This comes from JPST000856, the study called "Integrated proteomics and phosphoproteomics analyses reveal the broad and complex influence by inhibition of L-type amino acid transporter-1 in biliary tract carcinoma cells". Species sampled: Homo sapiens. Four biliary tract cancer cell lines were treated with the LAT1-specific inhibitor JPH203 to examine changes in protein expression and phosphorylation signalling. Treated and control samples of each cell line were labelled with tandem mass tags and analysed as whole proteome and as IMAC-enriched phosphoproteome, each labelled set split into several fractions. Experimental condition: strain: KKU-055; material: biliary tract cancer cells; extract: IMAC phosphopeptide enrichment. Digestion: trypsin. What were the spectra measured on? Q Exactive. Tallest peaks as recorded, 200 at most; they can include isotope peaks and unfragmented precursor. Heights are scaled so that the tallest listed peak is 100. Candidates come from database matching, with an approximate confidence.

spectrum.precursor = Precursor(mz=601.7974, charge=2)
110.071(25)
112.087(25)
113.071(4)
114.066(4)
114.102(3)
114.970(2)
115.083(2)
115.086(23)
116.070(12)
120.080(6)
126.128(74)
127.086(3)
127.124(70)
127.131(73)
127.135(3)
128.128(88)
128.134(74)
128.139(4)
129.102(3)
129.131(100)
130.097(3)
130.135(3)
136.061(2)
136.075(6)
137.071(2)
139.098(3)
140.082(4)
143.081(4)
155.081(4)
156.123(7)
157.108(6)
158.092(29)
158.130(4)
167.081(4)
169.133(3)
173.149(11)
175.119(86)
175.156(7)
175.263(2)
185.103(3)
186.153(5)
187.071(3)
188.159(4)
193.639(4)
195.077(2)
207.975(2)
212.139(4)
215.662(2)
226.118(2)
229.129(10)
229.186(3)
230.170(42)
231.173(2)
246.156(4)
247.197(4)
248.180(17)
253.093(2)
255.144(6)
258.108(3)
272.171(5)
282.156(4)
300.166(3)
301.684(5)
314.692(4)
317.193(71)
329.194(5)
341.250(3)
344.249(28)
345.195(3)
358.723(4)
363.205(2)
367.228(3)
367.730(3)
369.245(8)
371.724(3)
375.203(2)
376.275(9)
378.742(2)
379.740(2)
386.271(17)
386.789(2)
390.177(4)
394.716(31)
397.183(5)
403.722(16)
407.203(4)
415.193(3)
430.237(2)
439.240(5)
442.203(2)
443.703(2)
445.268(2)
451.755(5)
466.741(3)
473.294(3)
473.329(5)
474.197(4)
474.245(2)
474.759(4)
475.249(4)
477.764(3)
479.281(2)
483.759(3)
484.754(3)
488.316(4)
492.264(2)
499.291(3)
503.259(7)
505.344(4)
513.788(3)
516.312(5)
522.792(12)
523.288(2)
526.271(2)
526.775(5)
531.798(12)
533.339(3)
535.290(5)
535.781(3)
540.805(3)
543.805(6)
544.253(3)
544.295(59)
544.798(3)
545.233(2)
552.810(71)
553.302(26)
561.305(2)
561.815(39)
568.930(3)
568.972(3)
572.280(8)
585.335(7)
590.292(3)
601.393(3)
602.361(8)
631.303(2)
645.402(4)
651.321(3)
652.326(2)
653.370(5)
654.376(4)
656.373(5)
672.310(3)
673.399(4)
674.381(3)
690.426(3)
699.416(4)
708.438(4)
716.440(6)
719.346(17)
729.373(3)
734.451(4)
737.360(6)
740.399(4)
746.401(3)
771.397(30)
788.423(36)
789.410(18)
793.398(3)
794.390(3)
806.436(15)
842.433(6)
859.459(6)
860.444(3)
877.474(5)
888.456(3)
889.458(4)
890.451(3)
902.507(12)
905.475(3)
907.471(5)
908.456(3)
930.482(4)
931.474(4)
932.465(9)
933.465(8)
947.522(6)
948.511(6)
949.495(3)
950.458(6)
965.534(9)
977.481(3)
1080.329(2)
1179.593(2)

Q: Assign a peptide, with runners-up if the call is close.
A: [+229.1629]-RFS[+79.9663]ADAAR
Certainty: 99%

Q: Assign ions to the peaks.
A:
175.119  y1
246.156  y2
317.193  y3
503.259  y5
386.271  b1
533.339  b2
443.703  b5++
157.108  y1-H2O
158.092  y1-NH3
229.129  y2-NH3
300.166  y3-NH3
415.193  y4-NH3
572.280  y6-H3PO4
719.346  y7-H3PO4
516.312  b2-NH3
673.399  b4-H3PO4
788.423  b5-H3PO4
394.716  b5-H3PO4++
859.459  b6-H3PO4
430.237  b6-H3PO4++
505.344  a2
552.810  precursor-H3PO4++
258.108  int ADA
112.087  imm R-NH3
120.080  imm F
230.170  intact tag
126.128  reporter
127.124  reporter
127.131  reporter
127.135  reporter
128.128  reporter
128.134  reporter
128.139  reporter
129.131  reporter
130.135  reporter
231.173  intact tag isotope

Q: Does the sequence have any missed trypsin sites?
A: Missed cleavages: 1; C-terminal to R1.

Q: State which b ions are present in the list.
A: b1, b2 and b5.